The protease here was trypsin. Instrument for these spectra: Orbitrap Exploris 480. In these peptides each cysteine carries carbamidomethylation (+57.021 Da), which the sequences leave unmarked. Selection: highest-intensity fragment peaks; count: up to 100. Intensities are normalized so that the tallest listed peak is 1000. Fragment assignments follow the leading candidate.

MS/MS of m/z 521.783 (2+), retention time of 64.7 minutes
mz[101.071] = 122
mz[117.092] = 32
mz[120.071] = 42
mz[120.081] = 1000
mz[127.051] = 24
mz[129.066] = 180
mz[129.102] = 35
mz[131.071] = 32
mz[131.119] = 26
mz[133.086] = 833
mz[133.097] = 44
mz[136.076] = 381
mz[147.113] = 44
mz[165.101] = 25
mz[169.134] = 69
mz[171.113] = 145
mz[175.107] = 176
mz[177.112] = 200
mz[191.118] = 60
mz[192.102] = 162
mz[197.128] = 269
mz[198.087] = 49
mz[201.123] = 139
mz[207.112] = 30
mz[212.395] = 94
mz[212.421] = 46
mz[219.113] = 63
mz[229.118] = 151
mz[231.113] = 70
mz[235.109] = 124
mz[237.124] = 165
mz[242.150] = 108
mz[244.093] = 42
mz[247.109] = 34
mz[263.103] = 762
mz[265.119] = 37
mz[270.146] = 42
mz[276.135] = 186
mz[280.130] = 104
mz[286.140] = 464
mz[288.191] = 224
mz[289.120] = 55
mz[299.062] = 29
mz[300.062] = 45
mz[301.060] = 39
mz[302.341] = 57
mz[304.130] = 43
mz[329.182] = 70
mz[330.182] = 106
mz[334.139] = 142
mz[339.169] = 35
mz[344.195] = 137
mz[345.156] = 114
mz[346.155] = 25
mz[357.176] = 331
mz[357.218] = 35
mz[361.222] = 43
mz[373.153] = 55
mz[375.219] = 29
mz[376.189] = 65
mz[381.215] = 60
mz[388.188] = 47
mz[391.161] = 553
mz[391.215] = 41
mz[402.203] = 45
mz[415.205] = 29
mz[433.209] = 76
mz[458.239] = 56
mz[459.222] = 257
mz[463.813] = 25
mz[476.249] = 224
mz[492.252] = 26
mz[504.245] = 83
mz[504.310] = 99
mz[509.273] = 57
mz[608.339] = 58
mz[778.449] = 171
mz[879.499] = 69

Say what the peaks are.
147.113 (y1 +K); 381.215 (y3 +SF); 509.273 (y4 +Q); 608.339 (y5 +V); 361.222 (y6^2+ +L); 778.449 (y7 +G); 879.499 (y8 +T); 265.119 (b2 +YT); 129.102 (y1-H2O); 492.252 (y4-NH3); 247.109 (b2-H2O); 304.130 (b3-H2O); 237.124 (a2); 101.071 (Q immonium); 120.081 (F immonium); 136.076 (Y immonium)

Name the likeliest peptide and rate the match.
YTGLVQSFK
Assignment confidence: 99%

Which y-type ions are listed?
y1, y3, y4, y5, y6, y7 and y8.